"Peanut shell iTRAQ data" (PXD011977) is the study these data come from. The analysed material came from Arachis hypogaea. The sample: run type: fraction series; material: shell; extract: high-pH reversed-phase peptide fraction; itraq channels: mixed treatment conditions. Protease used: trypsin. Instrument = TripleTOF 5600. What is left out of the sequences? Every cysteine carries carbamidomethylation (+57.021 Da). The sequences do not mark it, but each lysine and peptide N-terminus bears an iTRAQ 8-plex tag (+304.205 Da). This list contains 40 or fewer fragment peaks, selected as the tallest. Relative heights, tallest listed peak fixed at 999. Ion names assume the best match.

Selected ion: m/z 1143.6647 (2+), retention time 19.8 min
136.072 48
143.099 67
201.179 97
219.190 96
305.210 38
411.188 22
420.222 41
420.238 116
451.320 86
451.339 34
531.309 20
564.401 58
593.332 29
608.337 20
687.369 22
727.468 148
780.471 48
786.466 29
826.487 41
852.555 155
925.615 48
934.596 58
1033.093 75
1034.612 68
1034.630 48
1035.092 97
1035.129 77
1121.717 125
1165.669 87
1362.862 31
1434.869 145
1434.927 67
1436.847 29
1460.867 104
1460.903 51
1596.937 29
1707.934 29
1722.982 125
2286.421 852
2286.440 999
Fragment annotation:
411.19 → int PSEP
420.24 → b1+
451.32 → y1+
564.40 → y2+
727.47 → y3+
780.47 → b9++
852.56 → b2+
925.62 → y5+
1121.72 → y7+
1165.67 → b5+
1434.87 → y10+
1460.87 → b8+
1722.98 → b10+
Top hit: DKPSEPVVVYLK 99%
PTMs: only the fixed ones | Elemental formula: C85[13C]21H176N23[15N]3O28 | Calculated mass: 2285.3763 Da | Mass error: -26.9 ppm | Backbone bonds with an ion: 8 of 11 | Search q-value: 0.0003 | Species: Arachis hypogaea | Order taken from the database: P3-E5, P6-V7